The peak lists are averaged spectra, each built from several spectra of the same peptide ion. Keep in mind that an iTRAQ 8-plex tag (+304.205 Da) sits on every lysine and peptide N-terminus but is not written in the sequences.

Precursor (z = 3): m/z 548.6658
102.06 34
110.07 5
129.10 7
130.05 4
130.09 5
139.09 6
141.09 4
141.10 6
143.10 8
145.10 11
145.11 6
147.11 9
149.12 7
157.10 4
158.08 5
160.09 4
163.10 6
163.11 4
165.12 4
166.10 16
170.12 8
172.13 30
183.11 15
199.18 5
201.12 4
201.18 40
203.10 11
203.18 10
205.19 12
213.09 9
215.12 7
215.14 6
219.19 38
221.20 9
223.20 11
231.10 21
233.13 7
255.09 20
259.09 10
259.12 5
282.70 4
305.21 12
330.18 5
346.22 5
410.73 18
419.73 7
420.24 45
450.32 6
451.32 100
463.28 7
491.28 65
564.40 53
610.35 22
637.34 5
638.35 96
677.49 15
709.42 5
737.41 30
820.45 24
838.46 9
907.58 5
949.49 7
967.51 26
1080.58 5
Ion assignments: {"y1+": 451.32, "y2+": 564.40, "y2++": 282.70, "y3+": 677.49, "y5+": 907.58, "b1+": 420.24, "b2+": 491.28, "b3+": 638.35, "b4+": 737.41, "b5+": 838.46, "b6+": 967.51, "b7+": 1080.58, "b5-H2O+": 820.45, "b6-H2O+": 949.49, "a2+": 463.28, "a3+": 610.35, "a4+": 709.42, "internal VT-H2O": 183.11, "internal VT": 201.12, "internal TE-CO": 203.10, "internal TE-H2O": 213.09, "internal TE": 231.10, "E immonium": 102.06, "tag ion": 305.21}
Assignment: DAFVTELLK, probability 99%
Mods: only the fixed ones
Elemental formula: C62[13C]14H126N16[15N]2O21
Source protein: Periplasmic beta-glucosidase (bglX, P33363)
Stretches of unproven order: none

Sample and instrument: Taxon: Escherichia coli. Fragmented using HCD.